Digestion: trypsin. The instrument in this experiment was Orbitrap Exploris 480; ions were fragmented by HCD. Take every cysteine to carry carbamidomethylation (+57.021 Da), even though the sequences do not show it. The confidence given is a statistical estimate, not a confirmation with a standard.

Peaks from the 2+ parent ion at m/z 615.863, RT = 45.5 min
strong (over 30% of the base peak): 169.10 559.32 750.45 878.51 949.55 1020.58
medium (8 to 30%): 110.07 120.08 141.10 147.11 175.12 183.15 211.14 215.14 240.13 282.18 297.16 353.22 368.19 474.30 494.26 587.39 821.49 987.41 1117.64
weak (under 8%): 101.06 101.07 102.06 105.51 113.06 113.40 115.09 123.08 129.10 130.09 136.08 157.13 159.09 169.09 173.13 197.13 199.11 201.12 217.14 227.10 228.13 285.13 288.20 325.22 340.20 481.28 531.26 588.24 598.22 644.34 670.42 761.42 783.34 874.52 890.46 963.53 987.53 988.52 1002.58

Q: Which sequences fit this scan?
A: LPAAGAYLSVLR (99%)

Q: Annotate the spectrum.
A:
* 175.12 = y1
* 288.20 = y2
* 474.30 = y4
* 587.39 = y5
* 750.45 = y6
* 821.49 = y7
* 878.51 = y8
* 949.55 = y9
* 1020.58 = y10
* 1117.64 = y11
* 559.32 = y11++
* 211.14 = b2
* 282.18 = b3
* 353.22 = b4
* 481.28 = b6
* 644.34 = b7
* 183.15 = a2
* 325.22 = a4
* 141.10 = int(PA-CO)
* 169.10 = int(PA)
* 173.13 = int(LS-CO)
* 201.12 = int(LS)
* 240.13 = int(PAA)
* 297.16 = int(PAAG)
* 368.19 = int(PAAGA)
* 531.26 = int(PAAGAY)
* 136.08 = imm. Y